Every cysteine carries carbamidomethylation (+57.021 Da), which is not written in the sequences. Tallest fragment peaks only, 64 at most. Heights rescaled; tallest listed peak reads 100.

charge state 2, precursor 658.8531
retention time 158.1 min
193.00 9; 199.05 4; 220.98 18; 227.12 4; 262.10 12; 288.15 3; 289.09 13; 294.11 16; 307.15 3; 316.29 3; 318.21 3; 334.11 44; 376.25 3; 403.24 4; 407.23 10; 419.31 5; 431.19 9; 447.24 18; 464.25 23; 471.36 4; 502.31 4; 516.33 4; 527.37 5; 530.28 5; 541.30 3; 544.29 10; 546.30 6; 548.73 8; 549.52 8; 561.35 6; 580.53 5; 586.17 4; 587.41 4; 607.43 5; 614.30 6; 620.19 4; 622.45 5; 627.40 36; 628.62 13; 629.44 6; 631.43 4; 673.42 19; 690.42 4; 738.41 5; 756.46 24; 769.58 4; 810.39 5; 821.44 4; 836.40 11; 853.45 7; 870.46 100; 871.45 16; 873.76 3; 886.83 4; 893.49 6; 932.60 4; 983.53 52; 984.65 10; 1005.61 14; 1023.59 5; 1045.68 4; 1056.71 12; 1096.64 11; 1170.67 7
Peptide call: GYLLNEYGLFK
Certainty: 0.99
PTMs: none | Calculated mass: 1315.6812 Da | Mass error: +7.9 ppm | Matched intensity: 68% | Bond coverage: 9 of 10 | Species: Leishmania donovani | Precursor neutral mass: 1315.692 Da | Residues the ladder does not order: G1-Y2
Fragment ions: 294.11 y2+; 407.23 y3+; 464.25 y4+; 627.40 y5+; 756.46 y6+; 870.46 y7+; 983.53 y8+; 1096.64 y9+; 548.73 y9++; 220.98 b2+; 334.11 b3+; 447.24 b4+; 561.35 b5+; 690.42 b6+; 1023.59 b9+; 1170.67 b10+; 738.41 y6-H2O+; 316.29 b3-H2O+; 544.29 b5-NH3+; 836.40 b7-NH3+; 893.49 b8-NH3+; 1005.61 b9-H2O+; 193.00 a2+; 419.31 a4+; 871.45 y7+ iso1; 984.65 y8+ iso1

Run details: Sample source (organism): Leishmania donovani. The sample: strain: HU3; material: promastigote cells; time: mid-logarithmic growth phase; medium: RPMI with 10% fetal bovine serum and hemin. Protease used: trypsin. MS used: LTQ Orbitrap Velos. Fragment m/z values are accurate only to about 0.5.